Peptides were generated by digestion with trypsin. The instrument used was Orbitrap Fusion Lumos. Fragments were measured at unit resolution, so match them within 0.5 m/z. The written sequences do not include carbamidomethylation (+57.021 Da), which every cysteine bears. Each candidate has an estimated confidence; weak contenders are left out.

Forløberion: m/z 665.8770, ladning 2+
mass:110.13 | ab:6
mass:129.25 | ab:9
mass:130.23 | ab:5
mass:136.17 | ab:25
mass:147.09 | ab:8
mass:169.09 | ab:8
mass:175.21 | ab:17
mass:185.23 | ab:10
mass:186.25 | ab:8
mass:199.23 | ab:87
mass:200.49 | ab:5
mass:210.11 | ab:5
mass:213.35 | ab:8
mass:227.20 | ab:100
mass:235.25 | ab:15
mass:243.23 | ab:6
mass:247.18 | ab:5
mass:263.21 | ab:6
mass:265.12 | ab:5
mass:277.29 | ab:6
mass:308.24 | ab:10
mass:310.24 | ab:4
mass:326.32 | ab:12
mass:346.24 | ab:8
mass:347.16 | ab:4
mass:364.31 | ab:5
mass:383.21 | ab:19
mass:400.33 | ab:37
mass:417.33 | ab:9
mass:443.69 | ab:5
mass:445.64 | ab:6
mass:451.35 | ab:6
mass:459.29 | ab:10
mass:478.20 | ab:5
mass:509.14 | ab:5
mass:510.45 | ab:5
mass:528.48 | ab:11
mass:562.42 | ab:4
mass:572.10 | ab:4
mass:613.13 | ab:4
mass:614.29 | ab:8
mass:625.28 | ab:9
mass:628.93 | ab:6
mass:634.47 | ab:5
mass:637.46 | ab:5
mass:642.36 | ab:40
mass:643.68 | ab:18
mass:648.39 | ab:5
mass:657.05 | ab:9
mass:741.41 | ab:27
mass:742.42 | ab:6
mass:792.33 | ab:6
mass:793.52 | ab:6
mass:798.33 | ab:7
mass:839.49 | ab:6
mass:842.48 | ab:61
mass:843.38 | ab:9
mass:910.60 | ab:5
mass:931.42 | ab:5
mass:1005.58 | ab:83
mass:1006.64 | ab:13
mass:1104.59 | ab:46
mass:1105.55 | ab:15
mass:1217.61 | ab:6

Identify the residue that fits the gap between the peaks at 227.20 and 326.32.
Difference 99.12, in line with valine (V) (residue mass 99.07).

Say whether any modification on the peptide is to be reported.
No modification to report.

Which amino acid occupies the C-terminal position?
R = arginine.

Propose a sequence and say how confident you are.
ILVYTVNQPQR (secure, 99%)

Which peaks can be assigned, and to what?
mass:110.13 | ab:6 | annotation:n/a
mass:129.25 | ab:9 | annotation:n/a
mass:130.23 | ab:5 | annotation:n/a
mass:136.17 | ab:25 | annotation:immonium Y
mass:147.09 | ab:8 | annotation:n/a
mass:169.09 | ab:8 | annotation:n/a
mass:175.21 | ab:17 | annotation:y1
mass:185.23 | ab:10 | annotation:n/a
mass:186.25 | ab:8 | annotation:n/a
mass:199.23 | ab:87 | annotation:a2
mass:200.49 | ab:5 | annotation:n/a
mass:210.11 | ab:5 | annotation:n/a
mass:213.35 | ab:8 | annotation:n/a
mass:227.20 | ab:100 | annotation:b2
mass:235.25 | ab:15 | annotation:n/a
mass:243.23 | ab:6 | annotation:n/a
mass:247.18 | ab:5 | annotation:n/a
mass:263.21 | ab:6 | annotation:n/a
mass:265.12 | ab:5 | annotation:n/a
mass:277.29 | ab:6 | annotation:n/a
mass:308.24 | ab:10 | annotation:b3-H2O
mass:310.24 | ab:4 | annotation:n/a
mass:326.32 | ab:12 | annotation:b3
mass:346.24 | ab:8 | annotation:n/a
mass:347.16 | ab:4 | annotation:n/a
mass:364.31 | ab:5 | annotation:n/a
mass:383.21 | ab:19 | annotation:y3-NH3
mass:400.33 | ab:37 | annotation:y3
mass:417.33 | ab:9 | annotation:n/a
mass:443.69 | ab:5 | annotation:n/a
mass:445.64 | ab:6 | annotation:n/a
mass:451.35 | ab:6 | annotation:n/a
mass:459.29 | ab:10 | annotation:n/a
mass:478.20 | ab:5 | annotation:n/a
mass:509.14 | ab:5 | annotation:n/a
mass:510.45 | ab:5 | annotation:n/a
mass:528.48 | ab:11 | annotation:y4
mass:562.42 | ab:4 | annotation:a5
mass:572.10 | ab:4 | annotation:n/a
mass:613.13 | ab:4 | annotation:n/a
mass:614.29 | ab:8 | annotation:n/a
mass:625.28 | ab:9 | annotation:y5-NH3
mass:628.93 | ab:6 | annotation:n/a
mass:634.47 | ab:5 | annotation:n/a
mass:637.46 | ab:5 | annotation:n/a
mass:642.36 | ab:40 | annotation:y5
mass:643.68 | ab:18 | annotation:n/a
mass:648.39 | ab:5 | annotation:n/a
mass:657.05 | ab:9 | annotation:parent-H2O++
mass:741.41 | ab:27 | annotation:y6
mass:742.42 | ab:6 | annotation:y6 M+1
mass:792.33 | ab:6 | annotation:n/a
mass:793.52 | ab:6 | annotation:n/a
mass:798.33 | ab:7 | annotation:n/a
mass:839.49 | ab:6 | annotation:n/a
mass:842.48 | ab:61 | annotation:y7
mass:843.38 | ab:9 | annotation:y7 M+1
mass:910.60 | ab:5 | annotation:n/a
mass:931.42 | ab:5 | annotation:n/a
mass:1005.58 | ab:83 | annotation:y8
mass:1006.64 | ab:13 | annotation:y8 M+1
mass:1104.59 | ab:46 | annotation:y9
mass:1105.55 | ab:15 | annotation:y9 M+1
mass:1217.61 | ab:6 | annotation:y10